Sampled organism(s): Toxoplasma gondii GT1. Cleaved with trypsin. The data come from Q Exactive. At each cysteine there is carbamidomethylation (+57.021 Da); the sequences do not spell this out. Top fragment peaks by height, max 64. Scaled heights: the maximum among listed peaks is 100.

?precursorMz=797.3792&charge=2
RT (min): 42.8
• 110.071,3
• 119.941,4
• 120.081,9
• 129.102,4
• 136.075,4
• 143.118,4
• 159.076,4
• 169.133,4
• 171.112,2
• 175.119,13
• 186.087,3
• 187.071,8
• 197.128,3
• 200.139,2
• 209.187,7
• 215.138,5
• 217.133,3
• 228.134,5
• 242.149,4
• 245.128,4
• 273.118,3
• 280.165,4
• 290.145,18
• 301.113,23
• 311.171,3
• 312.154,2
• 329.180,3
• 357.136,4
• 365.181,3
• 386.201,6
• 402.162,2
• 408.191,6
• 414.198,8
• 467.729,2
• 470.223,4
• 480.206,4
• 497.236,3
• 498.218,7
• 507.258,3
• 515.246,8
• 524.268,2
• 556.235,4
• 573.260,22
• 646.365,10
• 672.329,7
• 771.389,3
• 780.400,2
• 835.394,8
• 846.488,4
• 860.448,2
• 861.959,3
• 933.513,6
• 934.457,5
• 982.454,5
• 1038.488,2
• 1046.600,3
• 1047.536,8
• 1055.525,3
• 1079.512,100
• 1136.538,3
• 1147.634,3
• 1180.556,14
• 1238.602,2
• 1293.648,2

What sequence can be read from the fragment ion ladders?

Neutral mass 1592.744 Da (precursor m/z 797.3792, 2+).

y ladder as read from the C-terminus, with water plus a proton (19.018) as the base:
y1 175.119: +156.101 = R
y2 290.145: +115.026 = D
y? 573.260: +283.115 = perhaps P + W (order unknown)
y? 672.329: +99.069 = V
y? 835.394: +163.065 = Y
y? 982.454: +147.060 = F
y? 1079.512: +97.058 = P
y? 1180.556: +101.044 = T
y? 1293.648: +113.092 = L/I
Last y ion to MH+: 300.10 = perhaps H + Y, or N + W (order unknown)

Reading the b ions from the N-terminus, with a proton (1.007) as the start:
b? 187.071: +186.064 = perhaps W, or A + D, or E + G (order unknown)
b? 301.113: +114.042 = N
b? 414.198: +113.085 = L/I
b? 515.246: +101.048 = T

The steps fix (186.064 Da)NLTPFYV(283.115 Da)DR, where a mass stands for residues that they leave open. Leu and Ile weigh the same, so both are written L.

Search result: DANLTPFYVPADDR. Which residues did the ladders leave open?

186.064: DA, 186.064 by calculation
283.115: PAD, 283.117 by calculation
Its calculated mass is 1592.747 Da, and the precursor gives 1592.744.

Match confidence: 99%
Peak identities: y1 175.119; y2 290.145; y5 573.260; y6 672.329; y7 835.394; y8 982.454; y9 1079.512; y10 1180.556; y11 1293.648; b2 187.071; b3 301.113; b4 414.198; b5 515.246; y5-NH3 556.235; b5-H2O 497.236; b5-NH3 498.218; a2 159.076; a3 273.118; a4 386.201; int VP-CO 169.133; int AN 186.087; int VP 197.128; int NL-CO 200.139; int LT 215.138; int PF-CO 217.133; int NL 228.134; int PF 245.128; int NLT-H2O 311.171; int NLT 329.180; int PFY 408.191; int PFYV 507.258; immonium F 120.081; immonium Y 136.075